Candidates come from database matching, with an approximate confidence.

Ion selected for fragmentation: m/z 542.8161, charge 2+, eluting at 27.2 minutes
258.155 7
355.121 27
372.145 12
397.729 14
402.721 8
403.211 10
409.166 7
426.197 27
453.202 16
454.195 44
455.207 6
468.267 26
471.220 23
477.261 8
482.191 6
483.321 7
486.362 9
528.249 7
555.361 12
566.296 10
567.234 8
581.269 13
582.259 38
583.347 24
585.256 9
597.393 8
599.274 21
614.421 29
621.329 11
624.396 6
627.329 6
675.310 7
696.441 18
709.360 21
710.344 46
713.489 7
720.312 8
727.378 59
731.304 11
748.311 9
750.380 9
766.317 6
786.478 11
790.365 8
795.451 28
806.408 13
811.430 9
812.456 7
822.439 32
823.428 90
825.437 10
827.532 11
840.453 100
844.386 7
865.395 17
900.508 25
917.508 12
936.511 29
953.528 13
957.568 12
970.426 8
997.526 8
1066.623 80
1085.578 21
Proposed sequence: QENVQKIIL
Probability: 99%
Molecular formula: C48H85N13O15
Calculated monoisotopic mass: 1083.6288 Da
Precursor mass error: -10.3 ppm
From protein: Guanine nucleotide exchange factor C9orf72 (C9orf72, Q96LT7)
Organism: Homo sapiens
Measured neutral mass: 1083.618 Da
Order not shown by the fragments: Q1-E2
Fragment ions:
b(3)-NH3+ 355.121
b(3)+ 372.145
b(4)-H2O+ 453.202
b(4)-NH3+ 454.195
b(8)-H2O++ 468.267
b(4)+ 471.220
int. QKII 483.321
y(4)+ 486.362
b(5)-H2O+ 581.269
y(5)-NH3+ 597.393
b(5)+ 599.274
y(5)+ 614.421
b(6)-H2O+ 709.360
b(6)-NH3+ 710.344
y(6)+ 713.489
b(6)+ 727.378
a(7)+ 812.456
b(7)-H2O+ 822.439
b(7)-NH3+ 823.428
y(7)+ 827.532
b(7)+ 840.453
b(8)-NH3+ 936.511
b(8)+ 953.528

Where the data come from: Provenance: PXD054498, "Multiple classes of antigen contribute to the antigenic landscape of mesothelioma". The sample is from Homo sapiens. Sample details: material: pleural effusion cells; clinical group: epithelioid malignant pleural mesothelioma; extract: HLA class I peptides (W6/32 immunoprecipitation). Digestion enzyme: none used. Instrument = Bruker Daltonics timsTOF series.